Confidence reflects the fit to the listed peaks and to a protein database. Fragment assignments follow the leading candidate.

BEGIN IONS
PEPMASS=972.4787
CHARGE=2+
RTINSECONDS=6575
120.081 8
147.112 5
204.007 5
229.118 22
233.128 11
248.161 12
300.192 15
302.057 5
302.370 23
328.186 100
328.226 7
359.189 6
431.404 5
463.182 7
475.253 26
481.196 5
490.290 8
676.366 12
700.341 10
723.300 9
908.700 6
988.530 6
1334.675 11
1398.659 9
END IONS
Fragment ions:
328.186,b3
475.253,b4
229.118,b2
300.192,a3
676.366,y5
248.161,y2
723.300,internal-PYSDM(ox)I
1398.659,y11
120.081,imm(F)
490.290,y4
463.182,internal-PYSD
359.189,y3-18
147.112,y1
Peptide call: (fo)-SLVFAPYSDM(ox)IWLETK [85%]
Monoisotopic mass: 1942.9387 Da
Intensity explained: 72%
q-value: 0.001
Source protein: Mitochondrial 2-methylisocitrate lyase ICL2 (ICL2, Q12031)
Organism: Saccharomyces cerevisiae
Observed mass: 1942.943 Da
Order taken from the database: S1-L2, P6-I11, L13-E14

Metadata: The sample originates from Saccharomyces cerevisiae. The sample was digested using trypsin. MS instrument: Orbitrap Exploris 480.